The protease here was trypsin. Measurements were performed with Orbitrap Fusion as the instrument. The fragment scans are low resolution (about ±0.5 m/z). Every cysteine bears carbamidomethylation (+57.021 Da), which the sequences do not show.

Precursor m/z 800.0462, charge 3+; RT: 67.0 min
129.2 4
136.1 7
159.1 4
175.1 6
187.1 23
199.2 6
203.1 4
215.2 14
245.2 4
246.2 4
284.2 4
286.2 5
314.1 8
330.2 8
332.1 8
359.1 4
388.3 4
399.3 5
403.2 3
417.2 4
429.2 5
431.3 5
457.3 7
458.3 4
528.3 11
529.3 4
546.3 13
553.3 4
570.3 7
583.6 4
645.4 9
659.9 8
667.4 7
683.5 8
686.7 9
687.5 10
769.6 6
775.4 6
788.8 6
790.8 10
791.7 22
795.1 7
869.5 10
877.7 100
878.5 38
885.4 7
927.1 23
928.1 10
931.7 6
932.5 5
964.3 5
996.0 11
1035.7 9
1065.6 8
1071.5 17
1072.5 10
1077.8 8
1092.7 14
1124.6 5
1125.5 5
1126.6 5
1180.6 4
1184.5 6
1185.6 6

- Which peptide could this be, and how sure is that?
  DVDSEVPSSANLIWSDGTHNVR
Probability: 99%

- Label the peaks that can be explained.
  877.7 y16^2+
187.1 a2
927.1 y17^2+
1071.5 y9
215.2 b2
1092.7 y20^2+
546.3 b5
528.3 b5-H2O
1072.5 y9 isotope
645.4 b6
683.5 y6
330.2 b3
885.4 y8
175.1 y1
1184.5 y10
388.3 y3
159.1 Imm-W
529.3 b5-H2O isotope
417.2 b4